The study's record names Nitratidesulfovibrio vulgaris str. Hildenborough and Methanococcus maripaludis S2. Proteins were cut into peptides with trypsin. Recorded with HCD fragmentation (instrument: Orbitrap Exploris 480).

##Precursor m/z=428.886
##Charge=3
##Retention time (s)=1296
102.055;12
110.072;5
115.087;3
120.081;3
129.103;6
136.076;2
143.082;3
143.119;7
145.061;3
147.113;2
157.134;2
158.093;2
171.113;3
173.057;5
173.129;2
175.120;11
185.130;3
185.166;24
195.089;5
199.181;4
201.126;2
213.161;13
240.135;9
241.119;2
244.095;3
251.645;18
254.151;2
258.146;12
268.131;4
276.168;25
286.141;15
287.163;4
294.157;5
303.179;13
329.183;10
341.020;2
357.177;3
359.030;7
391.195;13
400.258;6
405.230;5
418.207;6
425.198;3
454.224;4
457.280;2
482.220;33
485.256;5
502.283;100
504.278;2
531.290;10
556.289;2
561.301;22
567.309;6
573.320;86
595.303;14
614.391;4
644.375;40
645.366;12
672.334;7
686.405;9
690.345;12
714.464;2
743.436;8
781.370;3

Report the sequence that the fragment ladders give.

Neutral mass 1283.636 Da (precursor m/z 428.886, 3+).

y series from the C-terminal end, starting value H2O + H+ (19.018):
y1 175.120: +156.102 = R
y2 276.168: +101.048 = T
y3 391.195: +115.027 = D
y4 504.278: +113.083 = L/I
y5 561.301: +57.023 = G
y6 690.345: +129.044 = E
What is left from the last y ion to MH+: 594.30 = residues not identified by this step

b ladder (N-terminus first), start = proton (1.007):
b2 195.089: +194.082 = a mass that would fit G + H
b3 294.157: +99.068 = V
b4 425.198: +131.041 = M
b5 482.220: +57.022 = G
b6 595.303: +113.083 = L/I
b(n) 781.370: +186.067 = a mass that would fit W, or A + D, or E + G

Putting the steps together: <gap 194.082>VMGLEGLDTR. This is not a full sequence. I and L are not distinguished.

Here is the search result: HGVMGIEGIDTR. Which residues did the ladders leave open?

The gap of 194.082 is HG, calculated 194.080.
Whole peptide: calculated 1283.629 Da, measured 1283.636.

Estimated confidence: 99%
Identified fragments:
* 102.06 = imm(E)
* 110.07 = imm(H)
* 158.09 = y1-NH3
* 175.12 = y1
* 195.09 = b2
* 276.17 = y2
* 286.14 = GID internal
* 294.16 = b3
* 357.18 = GIEG internal
* 391.20 = y3
* 425.20 = b4
* 454.22 = a5
* 482.22 = b5
* 504.28 = y4
* 561.30 = y5
* 567.31 = a6
* 595.30 = b6
* 672.33 = y6-H2O
* 690.35 = y6
* 781.37 = b8